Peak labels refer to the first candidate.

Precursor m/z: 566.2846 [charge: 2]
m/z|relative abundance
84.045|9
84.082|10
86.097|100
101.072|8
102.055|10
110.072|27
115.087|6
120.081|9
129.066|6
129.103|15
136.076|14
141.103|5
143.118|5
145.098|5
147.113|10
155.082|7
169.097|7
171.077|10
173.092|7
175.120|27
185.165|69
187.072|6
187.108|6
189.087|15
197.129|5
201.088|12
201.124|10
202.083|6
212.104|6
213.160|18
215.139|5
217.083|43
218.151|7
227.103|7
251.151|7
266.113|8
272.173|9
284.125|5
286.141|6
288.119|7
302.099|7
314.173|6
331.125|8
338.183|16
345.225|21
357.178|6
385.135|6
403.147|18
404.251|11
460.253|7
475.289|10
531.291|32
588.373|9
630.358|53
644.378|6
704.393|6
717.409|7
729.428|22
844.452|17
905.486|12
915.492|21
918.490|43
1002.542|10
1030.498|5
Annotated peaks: 175.120 y1, 345.225 y3, 460.253 y4, 531.291 y5, 630.358 y6, 729.428 y7, 844.452 y8, 915.492 y9, 217.083 b2, 288.119 b3, 403.147 b4, 385.135 b4-H2O, 189.087 a2, 286.141 int(ADV), 302.099 int(DAD), 314.173 int(DVV), 357.178 int(VADA)
Best match: TDADVVADAVR (0.99)
Monoisotopic mass: 1130.5568 Da
Intensity explained: 35%
Bonds covered: 8 of 10
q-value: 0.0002
From protein: Pyridoxamine 5'-phosphate oxidase (SRIMR7_20735, A0ABY3Z4U4)
Residues: 94-104
Organism: Streptomyces rimosus
Observed mass: 1130.555 Da

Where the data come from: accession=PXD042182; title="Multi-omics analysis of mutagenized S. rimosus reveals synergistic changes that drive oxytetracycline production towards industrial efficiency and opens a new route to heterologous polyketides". Species of origin: Streptomyces rimosus subsp. rimosus. Conditions of this sample: material: cells. For digestion, trypsin was used. MS used: Q Exactive HF. Fragments with a clear isotope pattern were recalculated as singly charged ions.